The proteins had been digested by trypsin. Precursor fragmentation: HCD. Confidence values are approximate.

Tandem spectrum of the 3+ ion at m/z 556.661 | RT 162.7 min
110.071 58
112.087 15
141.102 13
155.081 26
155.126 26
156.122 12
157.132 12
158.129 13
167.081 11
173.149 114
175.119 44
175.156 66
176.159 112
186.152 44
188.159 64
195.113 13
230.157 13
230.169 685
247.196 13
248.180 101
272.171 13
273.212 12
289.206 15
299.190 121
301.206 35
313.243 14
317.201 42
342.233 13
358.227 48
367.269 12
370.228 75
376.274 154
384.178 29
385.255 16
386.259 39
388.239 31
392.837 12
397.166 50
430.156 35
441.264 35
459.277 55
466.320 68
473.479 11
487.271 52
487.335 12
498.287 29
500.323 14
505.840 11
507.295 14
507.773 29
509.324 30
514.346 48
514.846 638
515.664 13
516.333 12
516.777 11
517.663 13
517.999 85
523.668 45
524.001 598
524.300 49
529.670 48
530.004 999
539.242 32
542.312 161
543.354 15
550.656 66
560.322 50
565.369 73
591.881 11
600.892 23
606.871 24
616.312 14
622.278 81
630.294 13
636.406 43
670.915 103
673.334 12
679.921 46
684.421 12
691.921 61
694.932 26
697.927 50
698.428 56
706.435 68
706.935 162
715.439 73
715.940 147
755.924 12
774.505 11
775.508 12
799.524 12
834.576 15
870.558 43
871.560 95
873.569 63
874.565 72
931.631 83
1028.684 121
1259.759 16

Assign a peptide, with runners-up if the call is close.
[TMT6plex]-S[Phospho]AATPPTK[TMT6plex]K[TMT6plex] 90%; or [TMT6plex]-SAAT[Phospho]PPTK[TMT6plex]K[TMT6plex] 5%

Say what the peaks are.
y1 (376.27); y2++ (367.27); y3 (834.58); y4 (931.63); y4++ (466.32); y5 (1028.68); y5++ (514.85); y6++ (565.37); y7++ (600.89); y8++ (636.41); b1 (397.17); b3 (539.24); y5-H2O++ (505.84); y7-H2O++ (591.88); b2-H3PO4 (370.23); b3-H3PO4 (441.26); b4-H3PO4 (542.31); b4-H2O (622.28); prec-H3PO4+++ (524.00); prec-H2O+++ (550.66); cleaved tag (230.17)

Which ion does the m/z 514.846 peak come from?
m/z 514.846 corresponds to y5++, i.e. the last 5 residues (PPTKK), charge 2+.